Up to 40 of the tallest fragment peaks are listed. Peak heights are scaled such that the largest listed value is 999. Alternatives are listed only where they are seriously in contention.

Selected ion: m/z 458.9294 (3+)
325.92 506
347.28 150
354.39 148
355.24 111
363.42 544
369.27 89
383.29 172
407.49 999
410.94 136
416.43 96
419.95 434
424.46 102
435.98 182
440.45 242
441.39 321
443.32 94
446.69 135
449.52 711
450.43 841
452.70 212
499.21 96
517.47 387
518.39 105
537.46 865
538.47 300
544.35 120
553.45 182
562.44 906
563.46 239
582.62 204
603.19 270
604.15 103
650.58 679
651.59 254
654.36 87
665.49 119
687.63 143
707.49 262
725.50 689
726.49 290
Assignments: 562.44 y6, 725.50 y7, 363.42 y7++, 419.95 y8++, 424.46 b4, 537.46 b5, 650.58 b6, 325.92 b6++, 407.49 b7++, 435.98 b8++, 538.47 b5 isotope, 563.46 y6 isotope, 651.59 b6 isotope, 726.49 y7 isotope
Best match: RGPLIIYGTEGAK (90%)
Modifications: none; Elemental formula: C62H103N17O18; Theoretical neutral mass: 1373.7667 Da; Explained intensity: 56%; Stretches of unproven order: R1-L4, T9-K13

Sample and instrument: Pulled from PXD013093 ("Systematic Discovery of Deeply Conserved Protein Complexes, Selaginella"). The biological source of the sample is Selaginella moellendorffii. Sample conditions: run type: fraction series; material: green tissue; extract: native protein extract, size exclusion chromatography; fraction: SEC fraction 04. Digested with trypsin. MS used: Orbitrap Fusion Lumos. The fragment scans are low resolution (about ±0.5 m/z).